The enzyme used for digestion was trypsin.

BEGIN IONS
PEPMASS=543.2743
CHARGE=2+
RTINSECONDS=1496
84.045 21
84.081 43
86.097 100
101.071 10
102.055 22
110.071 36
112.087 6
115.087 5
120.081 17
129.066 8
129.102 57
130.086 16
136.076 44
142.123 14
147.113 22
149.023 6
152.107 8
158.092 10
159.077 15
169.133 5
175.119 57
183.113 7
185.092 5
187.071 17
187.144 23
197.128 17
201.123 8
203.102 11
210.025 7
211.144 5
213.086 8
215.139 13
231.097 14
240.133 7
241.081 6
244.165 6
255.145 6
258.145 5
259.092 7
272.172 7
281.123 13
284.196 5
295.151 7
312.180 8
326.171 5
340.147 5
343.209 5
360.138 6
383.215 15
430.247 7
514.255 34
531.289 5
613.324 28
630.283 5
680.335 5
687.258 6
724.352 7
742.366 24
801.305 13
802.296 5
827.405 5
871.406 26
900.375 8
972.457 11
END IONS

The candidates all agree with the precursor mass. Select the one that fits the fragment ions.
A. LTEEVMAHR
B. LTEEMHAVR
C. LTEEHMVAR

Answer A: LTEEVMAHR. Matched fragment ions of the b and y series: 9 for A, 6 for B and 6 for C.

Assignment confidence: 99%
What each peak is:
* 84.045 = immonium E-H2O
* 86.097 = immonium L/I
* 102.055 = immonium E
* 110.071 = immonium H
* 112.087 = immonium R-NH3
* 158.092 = y1-NH3+
* 175.119 = y1+
* 187.144 = a2+
* 197.128 = b2-H2O+
* 203.102 = internal TE-CO
* 213.086 = internal TE-H2O
* 215.139 = b2+
* 231.097 = internal TE
* 241.081 = internal EE-H2O
* 259.092 = internal EE
* 295.151 = y2-NH3+
* 312.180 = y2+
* 326.171 = b3-H2O+
* 360.138 = internal TEE
* 383.215 = y3+
* 514.255 = y4+
* 613.324 = y5+
* 724.352 = y6-H2O+
* 742.366 = y6+
* 871.406 = y7+
* 972.457 = y8+